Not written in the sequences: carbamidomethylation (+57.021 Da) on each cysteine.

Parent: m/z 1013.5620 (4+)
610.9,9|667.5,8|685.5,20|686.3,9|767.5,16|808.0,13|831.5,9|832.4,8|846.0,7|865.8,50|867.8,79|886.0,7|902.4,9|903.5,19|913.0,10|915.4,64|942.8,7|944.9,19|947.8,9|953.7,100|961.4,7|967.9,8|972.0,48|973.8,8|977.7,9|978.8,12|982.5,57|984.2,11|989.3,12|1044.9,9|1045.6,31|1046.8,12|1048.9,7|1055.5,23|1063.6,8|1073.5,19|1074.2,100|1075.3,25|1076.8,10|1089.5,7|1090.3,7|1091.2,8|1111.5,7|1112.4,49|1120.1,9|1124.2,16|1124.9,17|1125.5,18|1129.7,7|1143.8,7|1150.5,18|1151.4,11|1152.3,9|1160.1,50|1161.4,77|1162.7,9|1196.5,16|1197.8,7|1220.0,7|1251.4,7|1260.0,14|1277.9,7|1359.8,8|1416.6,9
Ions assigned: 808.0: y14 2+ | 915.4: y16 2+ +VD | 1073.5: y19 2+ +GFI | 1124.2: y20 2+ +T | 1160.1: y21 2+ +A | 1120.1: y31 3+ | 610.9: b12 2+ | 667.5: b13 2+ +L | 831.5: b16 2+ +EAQ | 902.4: b18 2+ +AA | 1055.5: b21 2+ +TGF | 1161.4: b23 2+ +IV | 961.4: b10-NH3 | 1089.5: b11-H2O | 865.8: b9 or y15 2+
Peptide call: IGLVRPGTALELLEAQAATGFIVDPVSNLRLPVEEAYK picked at isotope +1, 0.45; else IGLVRPGTALELLEAQAATGFIVDPVSN[Deamidated]LRLPVEEAYK, 0.30; else IGLVRPGTALELLEAQ[Deamidated]AATGFIVDPVSNLRLPVEEAYK, 0.05; else other, 0.20
Neutral mass: 4050.219 Da (M+1 peak)

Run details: The sample is from Homo sapiens. Experimental condition: strain: 38HK (HPV38 E6/E7-transformed keratinocytes); material: nuclear protein extract; extract: tandem affinity purification (IgG then calmodulin). Protein cleavage by trypsin. Which instrument and fragmentation? LTQ Orbitrap Elite and CID. The fragment scans are low resolution (about ±0.5 m/z).